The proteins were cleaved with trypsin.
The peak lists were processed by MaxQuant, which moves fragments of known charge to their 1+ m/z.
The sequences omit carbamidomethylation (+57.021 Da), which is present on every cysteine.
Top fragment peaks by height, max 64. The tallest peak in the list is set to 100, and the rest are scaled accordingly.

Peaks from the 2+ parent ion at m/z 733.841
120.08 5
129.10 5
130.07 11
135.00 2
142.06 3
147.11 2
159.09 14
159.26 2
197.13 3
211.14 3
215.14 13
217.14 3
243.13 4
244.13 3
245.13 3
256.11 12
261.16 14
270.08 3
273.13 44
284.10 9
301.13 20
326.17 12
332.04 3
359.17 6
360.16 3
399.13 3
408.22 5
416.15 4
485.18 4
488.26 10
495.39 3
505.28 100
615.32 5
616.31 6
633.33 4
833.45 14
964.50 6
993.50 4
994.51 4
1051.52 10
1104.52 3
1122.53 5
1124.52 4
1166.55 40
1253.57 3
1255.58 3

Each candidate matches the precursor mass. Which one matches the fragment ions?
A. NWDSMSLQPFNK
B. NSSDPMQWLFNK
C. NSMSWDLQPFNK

NWDSMSLQPFNK, choice A. The matched b and y ions number 11 for A, 3 for B and 5 for C.

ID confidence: 0.99
Peak identities: 120.08 [Imm-F]; 129.10 [y1-H2O]; 147.11 [y1]; 159.09 [Imm-W]; 217.14 [int. PF-CO]; 244.13 [y2-NH3]; 245.13 [int. PF]; 261.16 [y2]; 273.13 [a2]; 284.10 [b2-NH3]; 301.13 [b2]; 359.17 [int. PFN]; 399.13 [b3-NH3]; 408.22 [y3]; 416.15 [b3]; 485.18 [b4-H2O]; 488.26 [y4-NH3]; 505.28 [y4]; 616.31 [y5-NH3]; 633.33 [y5]; 833.45 [y7]; 964.50 [y8]; 1051.52 [y9]; 1166.55 [y10]